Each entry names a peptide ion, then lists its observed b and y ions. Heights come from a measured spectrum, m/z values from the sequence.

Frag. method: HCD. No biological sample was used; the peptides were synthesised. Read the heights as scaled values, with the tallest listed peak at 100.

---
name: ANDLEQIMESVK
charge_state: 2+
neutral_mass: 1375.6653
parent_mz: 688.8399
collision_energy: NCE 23
peaks:
  147.113: 21  # y1
  186.087: 36  # b2
  246.181: 7  # y2
  301.114: 81  # b3
  333.213: 31  # y3
  414.198: 30  # b4
  462.256: 29  # y4
  482.244: 2  # y8²⁺
  538.786: 2  # y9²⁺
  543.241: 25  # b5
  593.296: 59  # y5
  596.300: 6  # y10²⁺
  653.321: 11  # y11²⁺
  671.299: 24  # b6
  706.380: 41  # y6
  784.384: 17  # b7
  834.439: 68  # y7
  915.424: 8  # b8
  963.482: 100  # y8
  1044.467: 8  # b9
  1076.566: 27  # y9
  1131.499: 3  # b10
  1191.593: 41  # y10
  1230.567: 1  # b11
  1305.635: 1  # y11

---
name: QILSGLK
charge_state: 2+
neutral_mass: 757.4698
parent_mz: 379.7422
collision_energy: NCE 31
peaks:
  147.113: 52  # y1
  242.150: 4  # b2
  259.171: 6  # y5²⁺
  260.197: 13  # y2
  317.218: 31  # y3
  404.250: 100  # y4
  517.334: 89  # y5
  612.372: 4  # b6
  630.419: 9  # y6

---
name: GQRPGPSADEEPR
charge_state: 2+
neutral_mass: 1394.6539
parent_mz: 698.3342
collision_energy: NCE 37
peaks:
  175.119: 16  # y1
  186.087: 7  # b2
  272.172: 100  # y2
  342.188: 26  # b3
  376.196: 3  # b8²⁺
  401.214: 8  # y3
  527.744: 5  # y10²⁺
  530.257: 34  # y4
  716.321: 3  # y6
  751.385: 3  # b8
  803.353: 4  # y7
  866.411: 37  # b9
  900.406: 5  # y8
  957.427: 6  # y9
  995.454: 18  # b10
  1054.480: 42  # y10
  1124.497: 43  # b11

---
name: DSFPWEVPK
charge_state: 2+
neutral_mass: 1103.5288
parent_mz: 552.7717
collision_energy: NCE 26
peaks:
  147.113: 2  # y1
  203.066: 7  # b2
  244.166: 15  # y2
  343.234: 4  # y3
  350.135: 2  # b3
  378.208: 53  # y6²⁺
  447.187: 1  # b4
  451.742: 29  # y7²⁺
  472.277: 2  # y4
  658.356: 7  # y5
  755.409: 100  # y6
  762.309: 1  # b6
  861.378: 2  # b7
  902.477: 10  # y7

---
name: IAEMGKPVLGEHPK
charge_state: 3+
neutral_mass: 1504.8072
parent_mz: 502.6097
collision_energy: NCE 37
peaks:
  147.113: 27  # y1
  185.128: 27  # b2
  244.166: 40  # y2
  314.171: 3  # b3
  381.224: 13  # y3
  438.751: 8  # y8²⁺
  567.289: 22  # y5
  596.829: 3  # y11²⁺
  680.373: 22  # y6
  696.869: 8  # y13²⁺
  779.441: 7  # y7
  876.494: 100  # y8
  1061.610: 10  # y10